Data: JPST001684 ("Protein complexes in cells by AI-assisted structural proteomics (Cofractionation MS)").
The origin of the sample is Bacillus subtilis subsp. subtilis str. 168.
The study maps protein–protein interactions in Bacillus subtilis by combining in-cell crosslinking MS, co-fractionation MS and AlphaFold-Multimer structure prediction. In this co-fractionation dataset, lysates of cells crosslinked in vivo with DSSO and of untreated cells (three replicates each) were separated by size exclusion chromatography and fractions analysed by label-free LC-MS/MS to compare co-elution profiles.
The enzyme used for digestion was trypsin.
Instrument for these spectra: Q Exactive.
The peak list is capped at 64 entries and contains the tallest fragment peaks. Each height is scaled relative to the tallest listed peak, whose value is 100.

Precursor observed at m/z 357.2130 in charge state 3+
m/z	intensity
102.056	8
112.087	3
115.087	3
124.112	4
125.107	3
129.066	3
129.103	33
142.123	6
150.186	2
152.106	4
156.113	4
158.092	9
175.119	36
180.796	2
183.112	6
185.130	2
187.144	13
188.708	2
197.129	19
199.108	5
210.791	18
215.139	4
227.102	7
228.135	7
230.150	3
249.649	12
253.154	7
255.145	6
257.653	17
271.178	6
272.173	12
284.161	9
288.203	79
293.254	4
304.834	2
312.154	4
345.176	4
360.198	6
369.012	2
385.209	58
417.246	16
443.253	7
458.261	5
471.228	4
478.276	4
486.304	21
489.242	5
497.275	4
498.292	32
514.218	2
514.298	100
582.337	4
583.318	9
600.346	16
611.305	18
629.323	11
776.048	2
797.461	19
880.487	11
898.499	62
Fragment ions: y1 (175.12), y2 (288.20), y3 (417.25), y4 (514.30), y4++ (257.65), b4 (443.25), y1-NH3 (158.09), y2-NH3 (271.18), y4-NH3 (497.28), a2 (215.14), imm(E) (102.06), imm(R-NH3) (112.09)
Proposed peptide: LELSIPELR, 99%
Calculated monoisotopic mass: 1068.6179 Da
Explained intensity: 37%
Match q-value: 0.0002
Protein's organism: Bacillus subtilis
Stretches of unproven order: L1-S4